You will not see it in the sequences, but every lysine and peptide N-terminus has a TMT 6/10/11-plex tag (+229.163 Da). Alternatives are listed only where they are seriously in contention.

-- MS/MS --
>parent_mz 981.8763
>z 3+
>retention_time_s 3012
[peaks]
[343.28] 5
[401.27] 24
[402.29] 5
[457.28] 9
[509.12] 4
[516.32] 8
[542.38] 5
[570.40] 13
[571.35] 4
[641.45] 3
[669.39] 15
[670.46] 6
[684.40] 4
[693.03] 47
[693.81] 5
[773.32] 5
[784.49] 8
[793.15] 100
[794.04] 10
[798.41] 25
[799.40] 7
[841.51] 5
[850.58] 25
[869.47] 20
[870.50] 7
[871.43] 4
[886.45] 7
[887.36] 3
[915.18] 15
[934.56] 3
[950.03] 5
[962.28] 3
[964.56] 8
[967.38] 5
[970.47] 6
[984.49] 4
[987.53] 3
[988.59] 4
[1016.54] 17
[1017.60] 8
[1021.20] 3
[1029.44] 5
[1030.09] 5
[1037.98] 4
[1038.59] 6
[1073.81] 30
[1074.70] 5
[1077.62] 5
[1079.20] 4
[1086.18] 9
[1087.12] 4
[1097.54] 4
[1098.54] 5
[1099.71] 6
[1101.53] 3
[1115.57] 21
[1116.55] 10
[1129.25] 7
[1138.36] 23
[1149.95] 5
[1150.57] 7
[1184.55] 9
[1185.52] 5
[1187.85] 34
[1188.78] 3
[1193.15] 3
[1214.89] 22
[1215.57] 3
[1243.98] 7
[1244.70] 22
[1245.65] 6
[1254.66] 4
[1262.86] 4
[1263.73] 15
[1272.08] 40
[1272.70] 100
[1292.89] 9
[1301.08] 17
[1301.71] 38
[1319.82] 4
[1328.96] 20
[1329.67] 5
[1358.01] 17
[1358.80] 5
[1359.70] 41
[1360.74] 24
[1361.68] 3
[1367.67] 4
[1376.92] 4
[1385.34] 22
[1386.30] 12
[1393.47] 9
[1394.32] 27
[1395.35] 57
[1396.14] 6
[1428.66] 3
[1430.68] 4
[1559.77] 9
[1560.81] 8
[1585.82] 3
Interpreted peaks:
401.27: y3 +LLR
516.32: y4 +D
773.32: y6 +QE
886.45: y7 +L
987.53: y8 +T
1115.57: y9 +Q
693.03: y11 2+ +LR
793.15: y13 2+ +AE
850.58: y14 2+ +D
964.56: y16 2+ +VE
1037.98: y17 2+ +F
1073.81: y18 2+ +A
1138.36: y19 2+ +E
1187.85: y20 2+ +V
1301.08: y22 2+ +NL
343.28: b1 +L
457.28: b2 +N
570.40: b3 +L
669.39: b4 +V
798.41: b5 +E
869.47: b6 +A
1016.54: b7 +F
1244.70: b9 +VE
1359.70: b10 +D
1430.68: b11 +A
1559.77: b12 +E
1086.18: b17 2+
1214.89: b19 2+ +QE
1272.08: b20 2+ +D
1328.96: b21 2+ +L
1385.34: b22 2+ +L
1254.66: y10-NH3
1367.67: y11-NH3
542.38: a3
641.45: a4
988.59: a7
915.18: b14 2+ or y15 2+
402.29: y3 isotope
571.35: b3 isotope
670.46: b4 isotope
799.40: b5 isotope
870.50: b6 isotope
887.36: y7 isotope
1017.60: b7 isotope
1116.55: y9 isotope
1245.65: b9 isotope
1360.74: b10 isotope
1560.81: b12 isotope
Top hit: LNLVEAFVEDAELRQTLQEDLLR (99%)
PTMs: only the fixed ones
Monoisotopic mass: 2942.5916 Da
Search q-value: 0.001
From protein: DNA mismatch repair protein Msh2 (MSH2, P43246)
Location: 360-382
Neutral mass: 2942.607 Da
Residues whose order the peaks leave open: V8-E9, L13-R14, Q18-E19

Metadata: Derived from Homo sapiens. Enzyme: trypsin. Instrument = Orbitrap Fusion Lumos; fragmentation = CID. Fragment m/z values are accurate only to about 0.5.